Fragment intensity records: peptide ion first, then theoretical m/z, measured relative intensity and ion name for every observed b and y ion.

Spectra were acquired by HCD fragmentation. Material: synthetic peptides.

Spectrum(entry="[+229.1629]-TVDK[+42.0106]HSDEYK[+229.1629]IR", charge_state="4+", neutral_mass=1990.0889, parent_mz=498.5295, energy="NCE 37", mz_values=[175.119, 331.218, 404.766, 426.233, 426.742, 430.286, 469.287, 470.258, 482.935, 526.801, 527.772, 545.313, 554.300, 568.638, 570.317, 592.293, 606.333, 638.846, 715.419, 723.899, 781.412], intensity_values=[13, 5, 7, 16, 5, 5, 31, 3, 39, 19, 4, 67, 2, 5, 100, 4, 4, 32, 16, 2, 2], assignment=["y1+", "b1+", "y4++", "y8+++", "b5++", "b2+", "y5++", "b6++", "y9+++", "y6++", "b7++", "b3+", "y11+++", "b10+++", "y7++", "b8++", "b11+++", "y8++", "b4+", "y9++", "y10++"])

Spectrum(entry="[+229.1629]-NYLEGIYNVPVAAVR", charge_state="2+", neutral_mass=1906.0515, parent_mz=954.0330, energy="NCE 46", mz_values=[175.119, 274.187, 344.213, 345.224, 416.262, 507.276, 515.330, 612.383, 620.361, 711.451, 749.403, 806.425, 825.494, 919.509, 988.557, 1082.572, 1158.663, 1196.615, 1287.706], intensity_values=[52, 6, 100, 10, 8, 59, 2, 19, 27, 5, 26, 55, 3, 20, 4, 5, 5, 5, 3], assignment=["y1+", "y2+", "b1+", "y3+", "y4+", "b2+", "y5+", "y6+", "b3+", "y7+", "b4+", "b5+", "y8+", "b6+", "y9+", "b7+", "y11+", "b8+", "y12+"])

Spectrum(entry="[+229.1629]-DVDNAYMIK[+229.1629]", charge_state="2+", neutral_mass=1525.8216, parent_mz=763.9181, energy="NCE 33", mz_values=[345.197, 376.276, 444.266, 489.360, 559.292, 620.400, 673.335, 744.373, 783.464, 854.501, 907.436, 968.544, 1038.476, 1083.571, 1151.560, 1182.639], intensity_values=[57, 100, 11, 40, 84, 42, 31, 39, 32, 16, 61, 44, 50, 18, 35, 13], assignment=["b1+", "y1+", "b2+", "y2+", "b3+", "y3+", "b4+", "b5+", "y4+", "y5+", "b6+", "y6+", "b7+", "y7+", "b8+", "y8+"])

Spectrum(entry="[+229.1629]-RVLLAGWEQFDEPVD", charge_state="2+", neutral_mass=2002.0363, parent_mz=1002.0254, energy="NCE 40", mz_values=[233.113, 330.166, 386.271, 485.340, 513.327, 577.848, 598.424, 641.877, 711.508, 772.925, 782.545, 839.566, 1025.646, 1154.688, 1282.747, 1544.842], intensity_values=[36, 81, 44, 14, 31, 91, 26, 93, 22, 100, 17, 46, 22, 48, 25, 69], assignment=["y2+", "y3+", "b1+", "b2+", "b7++", "b8++", "b3+", "b9++", "b4+", "b11++", "b5+", "b6+", "b7+", "b8+", "b9+", "b11+"])

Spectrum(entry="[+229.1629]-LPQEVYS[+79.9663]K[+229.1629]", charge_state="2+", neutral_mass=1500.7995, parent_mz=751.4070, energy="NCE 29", mz_values=[343.254, 376.276, 440.307, 543.274, 568.366, 580.284, 697.408, 706.337, 796.477, 805.406, 959.540, 1159.560], intensity_values=[100, 21, 3, 3, 3, 7, 12, 2, 8, 1, 3, 12], assignment=["b1+", "y1+", "b2+", "y2+", "b3+", "y7++", "b4+", "y3+", "b5+", "y4+", "b6+", "y7+"])